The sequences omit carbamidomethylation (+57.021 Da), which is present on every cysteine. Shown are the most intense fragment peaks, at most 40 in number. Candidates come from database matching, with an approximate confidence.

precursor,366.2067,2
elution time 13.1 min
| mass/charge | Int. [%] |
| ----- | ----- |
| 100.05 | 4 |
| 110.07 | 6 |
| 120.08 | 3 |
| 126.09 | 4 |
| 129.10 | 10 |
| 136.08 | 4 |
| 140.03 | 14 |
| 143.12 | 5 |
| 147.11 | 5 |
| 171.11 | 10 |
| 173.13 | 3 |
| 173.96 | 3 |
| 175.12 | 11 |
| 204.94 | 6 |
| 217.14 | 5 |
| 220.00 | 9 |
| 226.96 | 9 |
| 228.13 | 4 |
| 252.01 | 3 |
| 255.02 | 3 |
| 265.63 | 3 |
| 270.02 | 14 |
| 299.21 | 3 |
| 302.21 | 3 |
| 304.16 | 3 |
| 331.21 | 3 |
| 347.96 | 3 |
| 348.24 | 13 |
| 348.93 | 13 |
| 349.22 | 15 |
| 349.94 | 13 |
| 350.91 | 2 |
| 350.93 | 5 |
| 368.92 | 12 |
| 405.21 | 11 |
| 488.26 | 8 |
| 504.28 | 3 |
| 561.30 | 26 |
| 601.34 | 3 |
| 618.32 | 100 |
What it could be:
#1 IGGVTER (confidence 99%)
Mods: none; Molecular formula: C30H54N10O11; Calculated monoisotopic mass: 730.3974 Da; Backbone bonds with an ion: 6 of 6; Organism: Homo sapiens; Precursor neutral mass: 730.399 Da
Peak identities: 143.12 [a2], 171.11 [b2], 175.12 [y1], 228.13 [b3], 304.16 [y2], 405.21 [y3], 504.28 [y4], 561.30 [y5], 618.32 [y6]

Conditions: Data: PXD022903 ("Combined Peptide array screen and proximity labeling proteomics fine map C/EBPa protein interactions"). Species sampled: Homo sapiens. Sample details: strain: NB4; material: cells; extract: neutravidin pulldown of biotinylated proteins; method: BioID, label-free DDA, Q Exactive HF-X. Cleaved with trypsin. Fragment ions were generated by HCD.